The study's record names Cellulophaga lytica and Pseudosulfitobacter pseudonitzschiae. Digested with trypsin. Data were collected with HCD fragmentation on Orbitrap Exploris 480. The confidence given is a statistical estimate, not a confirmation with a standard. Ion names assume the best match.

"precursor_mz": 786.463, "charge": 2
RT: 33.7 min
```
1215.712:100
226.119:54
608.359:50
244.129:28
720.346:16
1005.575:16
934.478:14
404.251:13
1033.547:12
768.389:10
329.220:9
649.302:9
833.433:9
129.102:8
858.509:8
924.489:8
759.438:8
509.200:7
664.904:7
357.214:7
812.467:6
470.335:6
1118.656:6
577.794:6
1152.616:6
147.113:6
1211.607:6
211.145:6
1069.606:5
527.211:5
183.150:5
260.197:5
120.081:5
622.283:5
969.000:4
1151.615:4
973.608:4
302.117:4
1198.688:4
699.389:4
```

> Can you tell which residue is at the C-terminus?
K = lysine.

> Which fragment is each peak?
147.113: y1 +K
404.251: y3 +KE
759.438: y6 +NQI
858.509: y7 +V
1005.575: y8 +F
1118.656: y9 +L
1215.712: y10 +P
608.359: y10(2+)
664.904: y11(2+) +I
244.129: b3 +GSV
357.214: b4 +I
129.102: y1-18
1198.688: y10-17
226.119: b3-18
329.220: a4
183.150: internal IP-28
211.145: internal IP
699.389: internal PLFVNQ
120.081: Imm-F

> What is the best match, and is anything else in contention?
1. GSVIPLFVNQIKEK (prob. 99%)

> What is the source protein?
UDP-glucose 4-epimerase (Celly_2633, F0R9V5, Cellulophaga lytica), residues 172 to 185.

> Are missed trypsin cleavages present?
1 left uncut: after K12.

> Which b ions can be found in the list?
b3 and b4.

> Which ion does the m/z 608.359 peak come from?
You are looking at y10(2+) at m/z 608.359, which corresponds to the last 10 residues (PLFVNQIKEK), charge 2+.